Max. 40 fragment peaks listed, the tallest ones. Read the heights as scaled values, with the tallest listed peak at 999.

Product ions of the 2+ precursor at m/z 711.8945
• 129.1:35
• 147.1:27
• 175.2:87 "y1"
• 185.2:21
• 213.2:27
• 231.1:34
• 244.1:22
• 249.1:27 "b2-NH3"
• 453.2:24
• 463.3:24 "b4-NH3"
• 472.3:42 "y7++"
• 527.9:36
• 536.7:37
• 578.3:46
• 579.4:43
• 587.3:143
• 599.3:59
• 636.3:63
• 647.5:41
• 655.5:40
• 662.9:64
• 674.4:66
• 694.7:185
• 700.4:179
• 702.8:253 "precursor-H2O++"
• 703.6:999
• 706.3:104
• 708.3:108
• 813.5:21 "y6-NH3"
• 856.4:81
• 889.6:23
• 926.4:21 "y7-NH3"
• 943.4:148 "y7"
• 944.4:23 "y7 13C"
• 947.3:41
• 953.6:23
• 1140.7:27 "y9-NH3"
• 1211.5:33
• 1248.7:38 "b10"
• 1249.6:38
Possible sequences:
1. QHTLLQEELRR - 99%
PTMs: none
Chemical formula: C60H103N21O19
Calculated mass: 1421.7739 Da
Intensity explained: 21%
Bonds covered: 2 of 10
Source protein: Rho guanine nucleotide exchange factor 2 (Arhgef2, Q60875)
Observed mass: 1421.774 Da
Order not shown by the fragments: Q1-L4, L5-R10

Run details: Species: Mus musculus. The study seeks binding partners of the synaptic protein CTNND2 (delta-catenin) in developing synapses. Synaptic membrane fractions from postnatal day 15 mouse brains were immunoprecipitated with an anti-CTNND2 antibody or control rabbit IgG, and the bound proteins were identified by LC-MS/MS. The sample: strain: Swiss; material: brain synaptic membrane fraction; time: postnatal day 15. Digestion protease: trypsin. For these measurements the instrument was Orbitrap Fusion and fragmentation was done by HCD. Fragments were measured at unit resolution, so match them within 0.5 m/z.